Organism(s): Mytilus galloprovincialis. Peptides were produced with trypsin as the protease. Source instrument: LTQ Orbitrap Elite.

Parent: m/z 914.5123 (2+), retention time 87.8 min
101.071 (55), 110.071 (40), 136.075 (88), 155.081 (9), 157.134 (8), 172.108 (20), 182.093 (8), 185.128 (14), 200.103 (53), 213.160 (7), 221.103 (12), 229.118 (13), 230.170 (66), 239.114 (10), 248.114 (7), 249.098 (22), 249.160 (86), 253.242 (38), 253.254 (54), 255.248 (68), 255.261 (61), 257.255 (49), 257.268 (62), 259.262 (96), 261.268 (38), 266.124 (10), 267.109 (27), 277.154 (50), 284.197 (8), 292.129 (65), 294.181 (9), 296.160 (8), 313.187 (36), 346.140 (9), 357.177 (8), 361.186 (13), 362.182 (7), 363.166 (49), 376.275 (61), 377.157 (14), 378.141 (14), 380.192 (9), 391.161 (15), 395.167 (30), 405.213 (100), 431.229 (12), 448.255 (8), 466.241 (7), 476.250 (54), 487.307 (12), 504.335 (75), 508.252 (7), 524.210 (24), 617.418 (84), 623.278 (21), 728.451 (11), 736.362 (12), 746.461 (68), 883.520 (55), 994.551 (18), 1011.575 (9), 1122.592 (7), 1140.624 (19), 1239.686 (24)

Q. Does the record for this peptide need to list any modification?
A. Yep: a TMT 6/10/11-plex tag on K13.

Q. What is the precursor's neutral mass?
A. M = (m/z − 1.00728) × 2 = 1827.010 Da.

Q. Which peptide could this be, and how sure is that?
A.
1) LYQAIVEQHEIQK[TMT6plex] (99%)

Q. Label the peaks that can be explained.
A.
101.071 imm(Q)
110.071 imm(H)
136.075 imm(Y)
157.134 int AI-CO
172.108 int QA-CO
185.128 int AI
200.103 int QA
213.160 int IV
229.118 int VE
230.170 tag ion
239.114 int HE-CO
249.098 int HE-H2O
249.160 a2
266.124 int QH
267.109 int HE
277.154 b2
284.197 int AIV
292.129 int YQ
313.187 int QAI
357.177 int VEQ
362.182 int HEI-H2O
363.166 int YQA
376.275 y1
377.157 int EQH-H2O
380.192 int HEI
395.167 int EQH
405.213 b3
448.255 a4
476.250 b4
487.307 y2-NH3
504.335 y2
508.252 int QHEI
524.210 int EQHE
617.418 y3
728.451 y4-H2O
746.461 y4
883.520 y5
994.551 y6-NH3
1011.575 y6
1140.624 y7
1239.686 y8

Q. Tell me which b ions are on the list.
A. b2, b3 and b4.

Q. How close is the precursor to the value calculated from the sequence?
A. The theoretical m/z is 914.5119, which gives an error of +0.4 ppm.